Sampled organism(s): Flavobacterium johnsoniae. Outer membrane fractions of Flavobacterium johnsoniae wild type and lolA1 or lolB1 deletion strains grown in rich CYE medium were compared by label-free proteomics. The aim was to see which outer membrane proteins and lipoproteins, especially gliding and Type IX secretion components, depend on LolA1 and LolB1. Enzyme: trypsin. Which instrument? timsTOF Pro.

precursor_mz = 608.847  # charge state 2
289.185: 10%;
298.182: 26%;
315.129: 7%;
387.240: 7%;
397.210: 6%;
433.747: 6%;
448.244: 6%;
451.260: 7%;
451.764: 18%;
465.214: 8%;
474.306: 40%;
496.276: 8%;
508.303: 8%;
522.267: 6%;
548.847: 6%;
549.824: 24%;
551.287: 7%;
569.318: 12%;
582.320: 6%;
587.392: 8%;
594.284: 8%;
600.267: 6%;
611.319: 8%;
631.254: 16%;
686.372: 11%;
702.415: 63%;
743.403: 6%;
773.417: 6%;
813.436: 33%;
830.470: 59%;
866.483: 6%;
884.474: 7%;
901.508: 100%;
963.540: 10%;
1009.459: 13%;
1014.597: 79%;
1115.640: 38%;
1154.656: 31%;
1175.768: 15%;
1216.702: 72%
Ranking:
1. TTLAQDIK(+57.02)AAK	90%
PTMs: carbamidomethylation on K8
Monoisotopic mass: 1215.6823 Da
Matched intensity: 59%
Backbone bonds with an ion: 8 of 10
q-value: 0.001
Protein's organism: Flavobacterium johnsoniae
Peaks accounted for: 901.508 [y8+] | 1014.597 [y9+] | 702.415 [y6+] | 830.470 [y7+] | 474.306 [y4+] | 1115.640 [y10+] | 813.436 [y7-NH3+] | 298.182 [b3-H2O+] | 289.185 [y3+] | 587.392 [y5+] | 315.129 [internal-AQD] | 884.474 [y8-NH3+] | 451.260 [y8++] | 743.403 [b7+]